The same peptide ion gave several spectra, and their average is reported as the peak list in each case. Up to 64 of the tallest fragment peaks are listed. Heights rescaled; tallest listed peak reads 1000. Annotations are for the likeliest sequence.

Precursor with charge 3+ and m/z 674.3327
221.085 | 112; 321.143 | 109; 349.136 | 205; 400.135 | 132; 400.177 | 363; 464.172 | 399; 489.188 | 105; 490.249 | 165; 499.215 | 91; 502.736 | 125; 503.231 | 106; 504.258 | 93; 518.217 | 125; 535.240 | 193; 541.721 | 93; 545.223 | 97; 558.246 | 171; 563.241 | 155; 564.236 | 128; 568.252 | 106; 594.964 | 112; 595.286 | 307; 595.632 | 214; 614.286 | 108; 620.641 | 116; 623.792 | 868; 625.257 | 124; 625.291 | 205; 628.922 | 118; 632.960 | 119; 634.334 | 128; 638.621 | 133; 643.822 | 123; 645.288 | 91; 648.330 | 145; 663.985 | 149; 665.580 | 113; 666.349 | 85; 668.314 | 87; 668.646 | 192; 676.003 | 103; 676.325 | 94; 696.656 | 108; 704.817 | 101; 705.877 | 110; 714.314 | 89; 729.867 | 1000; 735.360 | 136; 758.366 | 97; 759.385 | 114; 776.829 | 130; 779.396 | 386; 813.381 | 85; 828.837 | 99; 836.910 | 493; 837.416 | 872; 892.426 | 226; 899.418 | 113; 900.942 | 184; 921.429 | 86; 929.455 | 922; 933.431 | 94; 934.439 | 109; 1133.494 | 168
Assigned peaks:
- 221.085: b2+
- 400.177: internal-GQDV
- 464.172: b4+
- 502.736: y10++
- 503.231: y10++ M+1
- 535.240: a5+
- 545.223: b5-H2O+
- 558.246: y11-H2O++
- 563.241: b5+
- 623.792: y12++
- 648.330: a6+
- 668.314: parent-H2O+++
- 668.646: parent-NH3+++
- 676.325: b6+
- 729.867: y14++
- 758.366: b7-NH3+
- 779.396: y15++
- 836.910: y16++
- 837.416: y16++ M+1
- 892.426: y17-NH3++
- 899.418: y9-H2O+
- 900.942: y17++
- 929.455: y18++
- 933.431: b18++
- 1133.494: y11+
Best hit: YGQDVLVLESHDRPGGAAH
How sure: near certain, 99%
Competing matches: -
Mods: none; Formula: C87H133N27O29; Order not fixed by the main ion series: S10-A18

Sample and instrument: The sample originates from Zea mays. How were the ions fragmented? By CID.